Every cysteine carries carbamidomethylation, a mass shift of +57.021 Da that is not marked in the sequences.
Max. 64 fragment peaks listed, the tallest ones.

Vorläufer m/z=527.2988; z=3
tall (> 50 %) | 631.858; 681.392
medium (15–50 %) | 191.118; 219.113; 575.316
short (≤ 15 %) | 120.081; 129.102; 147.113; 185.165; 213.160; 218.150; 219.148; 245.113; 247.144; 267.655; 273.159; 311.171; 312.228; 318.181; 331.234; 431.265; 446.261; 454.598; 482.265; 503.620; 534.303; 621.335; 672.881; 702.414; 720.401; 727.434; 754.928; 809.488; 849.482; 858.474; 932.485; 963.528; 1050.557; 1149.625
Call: AFVLVSNFQKDIAK
Posterior probability: 99%
Competing matches: -
Mods: none
Theoretical neutral mass: 1578.8770 Da
Error: -1.5 ppm
Matched intensity: 94%
Bonds covered: 12 of 13
Measured neutral mass: 1578.875 Da
Order not shown by the fragments: Q9-K10
Identified fragments:
120.08  imm. F
129.10  y1-H2O
147.11  y1
185.17  internal VL-CO
191.12  a2
213.16  internal VL
218.15  y2
219.11  b2
219.15  internal FV-CO
247.14  internal FV
312.23  internal VLV
318.18  b3
331.23  y3
431.27  b4
446.26  y4
454.60  y12^3+
482.27  y8^2+
503.62  y13^3+
575.32  y10^2+
631.86  y11^2+
681.39  y12^2+
702.41  y6
754.93  y13^2+
849.48  y7
963.53  y8
1050.56  y9
1149.63  y10

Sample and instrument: Sample details: run type: standard. Tandem mass spectra were obtained by HCD. No biological sample was used; the peptides were synthesised.